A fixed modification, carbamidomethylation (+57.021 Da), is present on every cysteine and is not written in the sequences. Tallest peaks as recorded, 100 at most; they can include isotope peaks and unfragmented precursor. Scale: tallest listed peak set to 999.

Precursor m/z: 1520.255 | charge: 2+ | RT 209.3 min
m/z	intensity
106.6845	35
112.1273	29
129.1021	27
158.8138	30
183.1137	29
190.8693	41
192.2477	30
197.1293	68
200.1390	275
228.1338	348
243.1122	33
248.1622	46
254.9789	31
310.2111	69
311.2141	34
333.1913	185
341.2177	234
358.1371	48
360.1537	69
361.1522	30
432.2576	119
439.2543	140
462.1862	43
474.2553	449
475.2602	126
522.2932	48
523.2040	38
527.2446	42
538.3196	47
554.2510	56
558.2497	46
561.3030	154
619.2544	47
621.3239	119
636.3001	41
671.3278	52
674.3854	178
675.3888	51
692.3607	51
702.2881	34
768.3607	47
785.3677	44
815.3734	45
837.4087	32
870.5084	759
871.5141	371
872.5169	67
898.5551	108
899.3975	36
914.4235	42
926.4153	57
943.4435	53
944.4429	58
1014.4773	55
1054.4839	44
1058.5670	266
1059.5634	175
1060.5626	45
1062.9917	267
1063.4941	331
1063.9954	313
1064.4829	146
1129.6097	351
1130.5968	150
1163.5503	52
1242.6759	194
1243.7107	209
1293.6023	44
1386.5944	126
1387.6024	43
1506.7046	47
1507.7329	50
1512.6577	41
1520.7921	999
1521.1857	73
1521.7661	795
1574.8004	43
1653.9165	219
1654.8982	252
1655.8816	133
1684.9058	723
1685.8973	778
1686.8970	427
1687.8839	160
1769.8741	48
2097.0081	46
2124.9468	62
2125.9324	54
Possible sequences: {"IGANDTVNSAAQEDPNSIIAGMPVLEVWK": 0.90}
PTMs: none
Intensity explained: 31%
Bond coverage: 13 of 28
Protein: NAD(P) transhydrogenase, mitochondrial (NNT, Q13423)
Location: 1006-1034
Taxon: Homo sapiens
Order not fixed by the main ion series: I1-V7, S9-A10, Q12-D14, P15-I18, G21-M22, P23-V24, W28-K29
Peak assignments: [(333.19, "y2+"), (432.26, "y3+"), (561.30, "y4+"), (674.39, "y5+"), (870.51, "y7+"), (1058.57, "y9+"), (1129.61, "y10+"), (1242.68, "y11+"), (1653.92, "y15+"), (671.33, "b7+"), (785.37, "b8+"), (943.44, "b10+"), (1014.48, "b11+"), (1386.59, "b14+"), (129.10, "y1-H2O+"), (554.25, "b6-H2O+"), (768.36, "b8-NH3+"), (926.42, "b10-NH3+"), (310.21, "internal-PVL"), (358.14, "internal-GAND"), (439.25, "internal-PVLE"), (538.32, "internal-PVLEV"), (311.21, "internal-PVL isotope"), (675.39, "y5+ isotope"), (871.51, "y7+ isotope"), (872.52, "y7+ 2nd isotope"), (944.44, "b10+ isotope"), (1059.56, "y9+ isotope"), (1060.56, "y9+ 2nd isotope"), (1387.60, "b14+ isotope")]

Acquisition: The sample was prepared from Homo sapiens. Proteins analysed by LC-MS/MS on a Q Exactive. Conditions of this sample: method: Q Exactive, LC-MS/MS. The spectra were recorded with HCD fragmentation.